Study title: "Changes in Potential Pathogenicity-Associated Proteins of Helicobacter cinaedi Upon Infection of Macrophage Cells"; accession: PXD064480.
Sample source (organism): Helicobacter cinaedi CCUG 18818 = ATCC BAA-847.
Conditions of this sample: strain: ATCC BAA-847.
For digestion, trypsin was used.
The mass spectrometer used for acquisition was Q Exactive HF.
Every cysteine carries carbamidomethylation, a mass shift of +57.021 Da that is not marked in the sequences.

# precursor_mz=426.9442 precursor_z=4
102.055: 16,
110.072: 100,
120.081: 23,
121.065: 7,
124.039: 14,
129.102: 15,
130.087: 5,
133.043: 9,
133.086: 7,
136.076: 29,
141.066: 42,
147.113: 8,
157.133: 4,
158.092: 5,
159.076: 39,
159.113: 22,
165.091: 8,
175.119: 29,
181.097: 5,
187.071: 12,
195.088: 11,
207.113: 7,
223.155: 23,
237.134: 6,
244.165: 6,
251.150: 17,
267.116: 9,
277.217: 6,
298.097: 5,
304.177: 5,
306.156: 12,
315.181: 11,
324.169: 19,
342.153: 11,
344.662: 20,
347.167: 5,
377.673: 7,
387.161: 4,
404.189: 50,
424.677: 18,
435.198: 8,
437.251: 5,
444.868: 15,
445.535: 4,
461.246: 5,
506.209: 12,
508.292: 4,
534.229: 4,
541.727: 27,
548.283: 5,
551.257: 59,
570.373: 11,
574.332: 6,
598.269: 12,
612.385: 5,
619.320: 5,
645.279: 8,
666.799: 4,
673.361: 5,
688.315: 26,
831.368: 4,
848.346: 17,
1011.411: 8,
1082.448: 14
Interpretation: GESVHIAYCHFGGDR
Conf.: 99%
Other contenders: nothing close
Matched intensity: 71%; Backbone bonds with an ion: 11 of 14
Fragment matches:
102.055: 16 <imm(E)>,
110.072: 100 <imm(H)>,
120.081: 23 <imm(F)>,
121.065: 7 <?>,
124.039: 14 <?>,
129.102: 15 <?>,
130.087: 5 <?>,
133.043: 9 <imm(C(cam))>,
133.086: 7 <?>,
136.076: 29 <imm(Y)>,
141.066: 42 <?>,
147.113: 8 <?>,
157.133: 4 <?>,
158.092: 5 <y1-NH3>,
159.076: 39 <a2>,
159.113: 22 <?>,
165.091: 8 <?>,
175.119: 29 <y1>,
181.097: 5 <?>,
187.071: 12 <b2>,
195.088: 11 <?>,
207.113: 7 <?>,
223.155: 23 <int. HI-CO>,
237.134: 6 <int. VH>,
244.165: 6 <?>,
251.150: 17 <int. HI>,
267.116: 9 <?>,
277.217: 6 <?>,
298.097: 5 <int. CH>,
304.177: 5 <?>,
306.156: 12 <int. SVH-H2O>,
315.181: 11 <?>,
324.169: 19 <int. SVH>,
342.153: 11 <int. HFG>,
344.662: 20 <y6²⁺>,
347.167: 5 <y3>,
377.673: 7 <?>,
387.161: 4 <y4-NH3>,
404.189: 50 <y4>,
424.677: 18 <y7²⁺>,
435.198: 8 <?>,
437.251: 5 <int. SVHI>,
444.868: 15 <y11³⁺>,
445.535: 4 <?>,
461.246: 5 <?>,
506.209: 12 <y8²⁺>,
508.292: 4 <?>,
534.229: 4 <y5-NH3>,
541.727: 27 <y9²⁺>,
548.283: 5 <?>,
551.257: 59 <y5>,
570.373: 11 <?>,
574.332: 6 <?>,
598.269: 12 <y10²⁺>,
612.385: 5 <?>,
619.320: 5 <?>,
645.279: 8 <?>,
666.799: 4 <y11²⁺>,
673.361: 5 <?>,
688.315: 26 <y6>,
831.368: 4 <?>,
848.346: 17 <y7>,
1011.411: 8 <y8>,
1082.448: 14 <y9>